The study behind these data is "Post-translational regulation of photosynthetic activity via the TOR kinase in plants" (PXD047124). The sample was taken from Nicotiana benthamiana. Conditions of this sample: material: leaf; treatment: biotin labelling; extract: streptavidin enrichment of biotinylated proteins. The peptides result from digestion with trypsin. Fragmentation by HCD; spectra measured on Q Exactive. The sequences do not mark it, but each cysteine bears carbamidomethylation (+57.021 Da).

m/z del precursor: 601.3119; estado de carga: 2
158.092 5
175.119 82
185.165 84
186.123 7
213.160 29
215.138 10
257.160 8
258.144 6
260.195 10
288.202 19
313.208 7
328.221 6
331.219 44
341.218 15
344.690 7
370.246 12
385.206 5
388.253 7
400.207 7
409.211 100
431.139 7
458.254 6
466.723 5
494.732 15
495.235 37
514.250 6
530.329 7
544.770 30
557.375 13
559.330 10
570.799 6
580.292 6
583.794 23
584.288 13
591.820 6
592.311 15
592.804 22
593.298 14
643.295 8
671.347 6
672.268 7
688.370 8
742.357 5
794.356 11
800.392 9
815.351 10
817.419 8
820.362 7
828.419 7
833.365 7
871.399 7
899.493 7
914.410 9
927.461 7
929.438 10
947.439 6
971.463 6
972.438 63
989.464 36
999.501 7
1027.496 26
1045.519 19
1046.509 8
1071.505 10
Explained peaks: 158.092: y1-NH3, 175.119: y1, 185.165: a2, 213.160: b2, 313.208: y2-H2O, 331.219: y2, 344.690: y5++, 385.206: b4, 400.207: y6-H2O++, 409.211: y6++, 431.139: internal GDEE, 466.723: y7++, 495.235: y8++, 514.250: b5, 544.770: y9++, 559.330: y4, 592.311: precursor-H2O++, 592.804: precursor-NH3++, 643.295: b6, 671.347: y5-NH3, 688.370: y5, 742.357: b7, 800.392: y6-NH3, 817.419: y6, 871.399: b8, 971.463: y8-H2O, 972.438: y8-NH3, 989.464: y8, 1027.496: b9, 1071.505: y9-NH3
Assignment: LVGDEEVERR - confident, 99%
Molecular formula: C49H84N16O19
Error: -0.5 ppm
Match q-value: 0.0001
Order not shown by the fragments: none